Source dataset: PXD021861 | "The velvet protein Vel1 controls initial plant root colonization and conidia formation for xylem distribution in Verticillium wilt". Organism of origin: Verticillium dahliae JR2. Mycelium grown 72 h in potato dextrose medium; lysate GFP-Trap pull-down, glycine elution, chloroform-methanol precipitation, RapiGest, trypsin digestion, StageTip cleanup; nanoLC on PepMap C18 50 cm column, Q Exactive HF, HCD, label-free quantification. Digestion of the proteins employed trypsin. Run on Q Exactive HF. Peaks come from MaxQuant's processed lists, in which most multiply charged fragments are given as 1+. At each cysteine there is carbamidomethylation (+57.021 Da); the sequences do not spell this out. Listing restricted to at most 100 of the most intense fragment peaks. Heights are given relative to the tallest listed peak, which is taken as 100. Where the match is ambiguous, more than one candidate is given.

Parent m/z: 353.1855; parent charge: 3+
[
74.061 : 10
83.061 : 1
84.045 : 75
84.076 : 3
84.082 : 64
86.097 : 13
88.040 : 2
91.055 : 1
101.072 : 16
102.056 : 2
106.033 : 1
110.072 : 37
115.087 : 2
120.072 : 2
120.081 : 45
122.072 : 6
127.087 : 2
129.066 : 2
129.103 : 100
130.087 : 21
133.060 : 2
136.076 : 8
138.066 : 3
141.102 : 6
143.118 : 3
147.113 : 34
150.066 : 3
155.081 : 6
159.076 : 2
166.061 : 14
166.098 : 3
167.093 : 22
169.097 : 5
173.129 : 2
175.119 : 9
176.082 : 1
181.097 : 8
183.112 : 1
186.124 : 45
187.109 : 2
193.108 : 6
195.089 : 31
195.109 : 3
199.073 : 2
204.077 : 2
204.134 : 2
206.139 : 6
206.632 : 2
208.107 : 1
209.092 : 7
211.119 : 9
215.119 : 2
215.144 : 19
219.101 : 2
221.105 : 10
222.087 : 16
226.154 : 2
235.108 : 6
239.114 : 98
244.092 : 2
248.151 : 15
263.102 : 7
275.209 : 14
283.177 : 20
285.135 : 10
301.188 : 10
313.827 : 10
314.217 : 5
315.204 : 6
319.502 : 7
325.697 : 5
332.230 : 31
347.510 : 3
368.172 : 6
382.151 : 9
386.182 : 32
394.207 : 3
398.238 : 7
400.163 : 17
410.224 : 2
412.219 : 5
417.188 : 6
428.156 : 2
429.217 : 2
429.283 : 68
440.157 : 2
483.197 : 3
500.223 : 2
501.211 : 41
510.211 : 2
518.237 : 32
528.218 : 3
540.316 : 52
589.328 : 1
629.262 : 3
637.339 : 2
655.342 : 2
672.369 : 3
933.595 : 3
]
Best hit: THFDQPGKK
How sure: 0.99
Modified residues: none
Monoisotopic mass: 1056.5352 Da
Precursor mass error: -0.5 ppm
Residues whose order the peaks leave open: none
Peak identities:
mz,ion
147.113,y(1)
74.061,y(1)(2+)
275.209,y(2)
332.230,y(3)
429.283,y(4)
215.144,y(4)(2+)
672.369,y(6)
410.224,y(7)(2+)
319.502,y(8)(3+)
239.114,b(2)
386.182,b(3)
501.211,b(4)
129.103,y(1)-H2O
130.087,y(1)-NH3
314.217,y(3)-H2O
315.204,y(3)-NH3
206.632,y(4)-NH3(2+)
540.316,y(5)-NH3
655.342,y(6)-NH3
221.105,b(2)-H2O
368.172,b(3)-H2O
483.197,b(4)-H2O
211.119,a(2)
347.510,prec-NH3(3+)
127.087,int. PG-CO
155.081,int. PG
186.124,int. GK
235.108,int. FD-CO
244.092,int. DQ
263.102,int. FD
283.177,int. PGK
285.135,int. HF
400.163,int. HFD
528.218,int. HFDQ
84.045,immonium Q-NH3
84.082,immonium K-NH3
88.040,immonium D
101.072,immonium Q
110.072,immonium H
120.081,immonium F